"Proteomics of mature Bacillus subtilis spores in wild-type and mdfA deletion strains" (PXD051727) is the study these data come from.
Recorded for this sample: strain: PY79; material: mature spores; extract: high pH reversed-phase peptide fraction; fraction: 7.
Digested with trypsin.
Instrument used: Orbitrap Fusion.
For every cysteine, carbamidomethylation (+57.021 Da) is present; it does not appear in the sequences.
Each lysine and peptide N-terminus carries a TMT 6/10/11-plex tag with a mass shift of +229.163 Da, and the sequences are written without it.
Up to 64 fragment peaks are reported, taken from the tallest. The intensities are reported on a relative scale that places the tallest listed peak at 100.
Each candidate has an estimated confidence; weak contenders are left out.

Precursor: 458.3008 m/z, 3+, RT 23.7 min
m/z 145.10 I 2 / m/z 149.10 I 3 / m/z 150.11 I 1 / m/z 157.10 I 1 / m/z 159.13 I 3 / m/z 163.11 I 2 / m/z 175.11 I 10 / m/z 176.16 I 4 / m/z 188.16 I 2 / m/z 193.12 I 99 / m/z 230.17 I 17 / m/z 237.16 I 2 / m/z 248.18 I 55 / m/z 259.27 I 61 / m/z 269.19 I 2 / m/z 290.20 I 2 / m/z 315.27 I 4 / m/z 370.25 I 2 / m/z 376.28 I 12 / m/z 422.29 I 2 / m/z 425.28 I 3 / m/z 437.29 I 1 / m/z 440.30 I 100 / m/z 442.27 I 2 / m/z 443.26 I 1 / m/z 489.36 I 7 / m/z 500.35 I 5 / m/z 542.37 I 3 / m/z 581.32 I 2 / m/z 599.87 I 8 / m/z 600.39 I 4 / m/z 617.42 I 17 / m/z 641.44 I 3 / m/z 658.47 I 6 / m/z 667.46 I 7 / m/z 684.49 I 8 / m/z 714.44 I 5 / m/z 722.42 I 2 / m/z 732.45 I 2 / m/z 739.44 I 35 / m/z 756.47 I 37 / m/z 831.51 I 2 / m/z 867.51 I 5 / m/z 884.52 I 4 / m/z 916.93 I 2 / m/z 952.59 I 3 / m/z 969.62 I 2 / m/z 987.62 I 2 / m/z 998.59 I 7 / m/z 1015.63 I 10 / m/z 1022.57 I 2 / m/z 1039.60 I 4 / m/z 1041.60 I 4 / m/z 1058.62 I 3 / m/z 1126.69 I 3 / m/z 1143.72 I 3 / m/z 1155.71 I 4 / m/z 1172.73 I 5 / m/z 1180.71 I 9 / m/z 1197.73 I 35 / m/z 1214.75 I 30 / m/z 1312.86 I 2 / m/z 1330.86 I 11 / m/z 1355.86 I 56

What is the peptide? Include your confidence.
RRVDQLK 0.90

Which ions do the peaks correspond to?
intact tag: 230.17
y1: 376.28
y2: 489.36
b2: 542.37
y3-17: 600.39
y3: 617.42
b3: 641.44
y4-18: 714.44
y4: 732.45
b4-17: 739.44
b4: 756.47
y5: 831.51
b5-17: 867.51
y6-18: 969.62
y6: 987.62

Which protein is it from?
Keratin, type II cytoskeletal 1 (KRT1, P04264, Homo sapiens), residues 240 to 246.

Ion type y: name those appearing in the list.
y1, y2, y3, y4, y5 and y6.